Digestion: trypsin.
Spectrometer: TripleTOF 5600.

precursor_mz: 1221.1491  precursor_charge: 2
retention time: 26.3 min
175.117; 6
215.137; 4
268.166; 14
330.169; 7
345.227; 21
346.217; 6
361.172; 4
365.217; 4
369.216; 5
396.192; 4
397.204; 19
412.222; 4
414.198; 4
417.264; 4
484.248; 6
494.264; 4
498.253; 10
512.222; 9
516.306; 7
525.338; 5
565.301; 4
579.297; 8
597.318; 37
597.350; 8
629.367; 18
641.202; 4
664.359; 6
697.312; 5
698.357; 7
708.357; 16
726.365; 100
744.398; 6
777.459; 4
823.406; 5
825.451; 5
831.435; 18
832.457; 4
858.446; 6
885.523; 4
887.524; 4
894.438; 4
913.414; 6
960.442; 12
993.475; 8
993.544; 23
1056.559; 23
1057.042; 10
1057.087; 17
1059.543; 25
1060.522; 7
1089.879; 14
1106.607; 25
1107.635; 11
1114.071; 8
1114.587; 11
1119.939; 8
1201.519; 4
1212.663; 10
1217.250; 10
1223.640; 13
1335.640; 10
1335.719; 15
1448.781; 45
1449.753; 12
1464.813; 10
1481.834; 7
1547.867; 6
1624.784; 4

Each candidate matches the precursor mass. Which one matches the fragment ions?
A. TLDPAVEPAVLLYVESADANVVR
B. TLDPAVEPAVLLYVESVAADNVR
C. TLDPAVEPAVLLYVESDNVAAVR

C
Matched ions (b and y): 21 for A, 21 for B and 23 for C.

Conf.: 99%
Labelled peaks: 726.365 [b7] | 1448.781 [y13] | 597.318 [b6] | 1106.607 [b11] | 1059.543 [y10] | 1056.559 [y20++] | 993.544 [b10] | 345.227 [y3] | 397.204 [int. LDPA] | 629.367 [y6] | 831.435 [y8] | 708.357 [b7-H2O] | 1335.719 [y12] | 268.166 [int. PAV] | 960.442 [y9] | 1114.587 [y21++ iso1] | 1212.663 [parent-NH3++] | 498.253 [b5] | 579.297 [b6-H2O] | 1114.071 [y21++] | 330.169 [b3] | 1481.834 [b14] | 858.446 [y16++] | 175.117 [y1] | 744.398 [y7] | 1547.867 [y14] | 823.406 [b8] | 215.137 [b2] | 494.264 [int. PAVEP] | 565.301 [int. PAVEPA] | 894.438 [b9]